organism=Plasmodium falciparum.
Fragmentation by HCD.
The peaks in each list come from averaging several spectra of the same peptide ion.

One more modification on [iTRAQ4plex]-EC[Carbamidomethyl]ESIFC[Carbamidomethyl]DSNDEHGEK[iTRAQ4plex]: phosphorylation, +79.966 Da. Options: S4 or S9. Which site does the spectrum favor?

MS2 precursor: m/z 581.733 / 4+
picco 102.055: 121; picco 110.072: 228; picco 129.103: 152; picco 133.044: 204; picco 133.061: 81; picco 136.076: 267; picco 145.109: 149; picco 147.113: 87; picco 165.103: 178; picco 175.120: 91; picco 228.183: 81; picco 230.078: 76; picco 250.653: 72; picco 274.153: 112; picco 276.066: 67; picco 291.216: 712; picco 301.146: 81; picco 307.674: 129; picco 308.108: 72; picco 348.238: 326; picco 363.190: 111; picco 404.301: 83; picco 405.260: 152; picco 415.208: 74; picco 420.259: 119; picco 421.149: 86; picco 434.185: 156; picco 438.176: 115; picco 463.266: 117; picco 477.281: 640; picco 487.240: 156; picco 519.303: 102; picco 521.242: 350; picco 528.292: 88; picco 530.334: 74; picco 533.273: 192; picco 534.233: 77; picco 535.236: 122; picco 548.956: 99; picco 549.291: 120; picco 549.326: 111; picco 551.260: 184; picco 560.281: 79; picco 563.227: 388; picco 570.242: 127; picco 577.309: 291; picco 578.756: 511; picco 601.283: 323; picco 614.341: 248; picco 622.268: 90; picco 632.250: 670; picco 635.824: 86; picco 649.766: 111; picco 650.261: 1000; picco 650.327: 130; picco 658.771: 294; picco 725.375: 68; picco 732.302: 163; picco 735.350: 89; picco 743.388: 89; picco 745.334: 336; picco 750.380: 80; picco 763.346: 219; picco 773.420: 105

Putting the modification on S9 matches b4 at 650.261 and b5 at 763.346; putting it on S4 does not. It sits on S9: [iTRAQ4plex]-EC[Carbamidomethyl]ESIFC[Carbamidomethyl]DS[Phospho]NDEHGEK[iTRAQ4plex].

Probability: 99%
Ions assigned: imm E at 102.055, imm H at 110.072, imm C(cam) at 133.044, tag ion at 145.109, internal-ND at 230.078, b1 at 274.153, internal-C[Carbamidomethyl]D at 276.066, y1 at 291.216, y4^2+ at 307.674, internal-FC[Carbamidomethyl] at 308.108, y5-H2O^2+ at 363.190, y2 at 420.259, b2 at 434.185, y3 at 477.281, y8-H3PO4^2+ at 521.242, a3 at 535.236, b3 at 563.227, y9-H3PO4^2+ at 578.756, y4 at 614.341, a4 at 622.268, b4-H2O at 632.250, b4 at 650.261, y10-H3PO4^2+ at 658.771, y5-H2O at 725.375, y11-H3PO4^2+ at 732.302, a5 at 735.350, y5 at 743.388, b5-H2O at 745.334, b5 at 763.346